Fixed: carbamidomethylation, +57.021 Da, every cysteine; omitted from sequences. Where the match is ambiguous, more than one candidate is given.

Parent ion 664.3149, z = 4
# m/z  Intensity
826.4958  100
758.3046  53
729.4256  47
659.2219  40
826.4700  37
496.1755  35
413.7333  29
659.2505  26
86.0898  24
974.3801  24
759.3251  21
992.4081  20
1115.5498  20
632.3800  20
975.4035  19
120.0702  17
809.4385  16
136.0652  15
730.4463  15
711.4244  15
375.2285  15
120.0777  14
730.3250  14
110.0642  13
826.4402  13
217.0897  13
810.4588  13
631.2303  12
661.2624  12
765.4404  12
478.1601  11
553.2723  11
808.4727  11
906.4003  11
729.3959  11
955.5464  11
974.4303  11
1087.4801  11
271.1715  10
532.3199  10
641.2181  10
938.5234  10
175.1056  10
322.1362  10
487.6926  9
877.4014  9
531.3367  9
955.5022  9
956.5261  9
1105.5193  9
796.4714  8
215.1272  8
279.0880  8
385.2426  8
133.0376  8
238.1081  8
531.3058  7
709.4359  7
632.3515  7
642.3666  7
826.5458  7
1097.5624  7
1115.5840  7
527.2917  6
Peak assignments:
y3+ +SLR 375.23
y6+ +TGV 632.38
y7+ +P 729.43
y8+ +P 826.47
y9+ +E 955.50
y10+ +C 1115.55
b5+ 496.18
b6+ +Y 659.25
b7+ +V 758.30
b9+ +FS 992.41
y2-NH3+ 271.17
y7-H2O+ 711.42
y8-H2O+ 808.47
y8-NH3+ 809.44
y10-H2O+ 1097.56
b5-H2O+ 478.16
b10-H2O+ 1087.48
internal TGY 322.14
internal LLTG 385.24
Assignment: HGGEDYVFSLLTGYCEPPTGVSLR
Match confidence: 90%
Formula: C118H176N30O38S | Calculated monoisotopic mass: 2653.2483 Da | Explained intensity: 37% | Backbone bonds with an ion: 10 of 23 | Source protein: Cytochrome c1, heme protein, mitochondrial (CYC1, P08574) | Protein's organism: Homo sapiens | Neutral mass: 2653.230 Da | Order not shown by the fragments: H1-D5, F8-S9, L10-Y14, T19-V21, S22-R24

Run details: Sample source (organism): Homo sapiens. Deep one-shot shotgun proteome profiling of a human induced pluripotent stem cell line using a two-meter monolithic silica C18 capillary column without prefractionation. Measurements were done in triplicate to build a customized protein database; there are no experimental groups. Experimental condition: strain: induced pluripotent stem cell line 606A1, passage 46; material: cell lysate. Digestion: trypsin. Instrument of acquisition: TripleTOF 5600.